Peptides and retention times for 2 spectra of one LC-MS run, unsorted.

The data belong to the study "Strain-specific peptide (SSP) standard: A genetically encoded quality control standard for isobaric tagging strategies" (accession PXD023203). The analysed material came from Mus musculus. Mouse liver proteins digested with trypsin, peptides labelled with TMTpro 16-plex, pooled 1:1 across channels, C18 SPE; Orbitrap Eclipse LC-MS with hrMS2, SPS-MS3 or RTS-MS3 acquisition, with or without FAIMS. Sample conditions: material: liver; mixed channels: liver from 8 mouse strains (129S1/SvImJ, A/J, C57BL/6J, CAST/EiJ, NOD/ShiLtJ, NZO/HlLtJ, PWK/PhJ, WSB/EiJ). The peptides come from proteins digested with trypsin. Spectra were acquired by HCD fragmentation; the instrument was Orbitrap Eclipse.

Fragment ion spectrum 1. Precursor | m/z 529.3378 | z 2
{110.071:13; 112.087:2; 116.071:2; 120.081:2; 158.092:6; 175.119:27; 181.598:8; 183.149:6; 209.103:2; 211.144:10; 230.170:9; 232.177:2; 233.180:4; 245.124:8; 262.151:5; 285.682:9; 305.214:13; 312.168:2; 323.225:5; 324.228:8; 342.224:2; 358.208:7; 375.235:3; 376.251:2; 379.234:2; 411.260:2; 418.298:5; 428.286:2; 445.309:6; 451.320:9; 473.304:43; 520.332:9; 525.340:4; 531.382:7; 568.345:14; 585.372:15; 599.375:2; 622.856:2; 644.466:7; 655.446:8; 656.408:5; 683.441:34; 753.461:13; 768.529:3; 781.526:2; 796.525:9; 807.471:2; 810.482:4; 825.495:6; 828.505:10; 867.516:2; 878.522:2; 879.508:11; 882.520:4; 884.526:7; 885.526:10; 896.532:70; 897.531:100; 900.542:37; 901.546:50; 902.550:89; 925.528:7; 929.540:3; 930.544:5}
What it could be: {"[TMTpro]-PAPLLSR": "98%"}
Ions assigned:
mz,ion
112.09,immonium R-NH3
158.09,y1-NH3
175.12,y1
245.12,y2-NH3
262.15,y2
305.21,cleaved tag
324.23,internal PLL
358.21,y3-NH3
375.24,y3
411.26,internal PLLS
445.31,a2
473.30,b2
520.33,p-H2O(2+)
568.35,y5-NH3
585.37,y5
655.45,a4
656.41,y6
683.44,b4
768.53,a5
796.53,b5
tR = 47.3 min

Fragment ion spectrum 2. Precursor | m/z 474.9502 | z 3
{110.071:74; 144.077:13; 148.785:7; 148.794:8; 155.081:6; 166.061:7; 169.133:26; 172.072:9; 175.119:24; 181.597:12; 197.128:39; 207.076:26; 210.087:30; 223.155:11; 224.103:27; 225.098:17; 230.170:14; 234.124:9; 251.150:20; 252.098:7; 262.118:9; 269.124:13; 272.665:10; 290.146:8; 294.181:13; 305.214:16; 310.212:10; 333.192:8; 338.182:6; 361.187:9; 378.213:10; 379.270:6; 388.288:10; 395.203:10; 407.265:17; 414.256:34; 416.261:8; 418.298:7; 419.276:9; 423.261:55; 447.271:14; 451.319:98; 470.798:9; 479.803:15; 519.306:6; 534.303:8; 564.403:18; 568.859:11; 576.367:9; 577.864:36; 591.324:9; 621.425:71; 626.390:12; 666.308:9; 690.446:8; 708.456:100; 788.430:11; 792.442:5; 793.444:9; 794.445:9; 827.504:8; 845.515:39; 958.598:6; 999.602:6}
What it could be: {"NGPPVIHSGIK[TMTpro]": "99%"}
Ions assigned:
mz,ion
110.07,immonium H
144.08,a2
155.08,internal GP
169.13,internal PV-CO
172.07,b2
197.13,internal PV
223.16,internal IH-CO
225.10,internal HS
251.15,internal IH
252.10,b3-NH3
269.12,b3
294.18,internal PPV
305.21,cleaved tag
310.21,internal PVI
338.18,internal IHS
395.20,internal IHSG
407.27,internal PPVI
414.26,y5-H2O(2+)
423.26,y5(2+)
447.27,internal PVIH
451.32,y1
470.80,y6-H2O(2+)
479.80,y6(2+)
534.30,internal PVIHS
564.40,y2
568.86,y8-H2O(2+)
577.86,y8(2+)
591.32,internal PVIHSG
621.43,y3
626.39,y9(2+)
690.45,y4-H2O
708.46,y4
827.50,y5-H2O
845.52,y5
958.60,y6
tR = 30.6 min